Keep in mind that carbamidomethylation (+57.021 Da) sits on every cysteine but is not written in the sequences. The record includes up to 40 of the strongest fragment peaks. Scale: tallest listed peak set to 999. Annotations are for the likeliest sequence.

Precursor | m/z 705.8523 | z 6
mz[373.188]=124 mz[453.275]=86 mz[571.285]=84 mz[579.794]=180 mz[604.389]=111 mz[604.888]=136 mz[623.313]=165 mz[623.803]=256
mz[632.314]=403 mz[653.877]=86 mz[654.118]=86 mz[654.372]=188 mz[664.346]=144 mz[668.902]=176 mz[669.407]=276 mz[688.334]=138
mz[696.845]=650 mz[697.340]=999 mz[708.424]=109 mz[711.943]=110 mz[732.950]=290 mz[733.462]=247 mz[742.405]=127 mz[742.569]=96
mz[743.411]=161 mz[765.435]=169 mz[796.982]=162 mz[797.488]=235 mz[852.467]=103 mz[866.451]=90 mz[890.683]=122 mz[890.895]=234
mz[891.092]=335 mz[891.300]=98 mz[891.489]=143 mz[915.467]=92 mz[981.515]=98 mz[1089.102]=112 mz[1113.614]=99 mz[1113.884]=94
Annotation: y6+ 708.424 | y7+ +G 765.435 | y8+ +S 852.467 | y9+ +E 981.515 | b5+ 664.346
First choice: KYSVWVGGSILASLSTFQQM[Oxidation]WISKQEYDESGPSIVHR 60%
Observed mass: 4229.070 Da

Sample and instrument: The sample originates from Homo sapiens. Sample details: strain: HEK293T; material: cells; genotype: overexpression of GFP-USF2; treatment: GFP-Trap pull-down (bait GFP-USF2); extract: GFP-Trap eluate. enzyme=trypsin. Instrument: Orbitrap Exploris 240; fragmentation: HCD.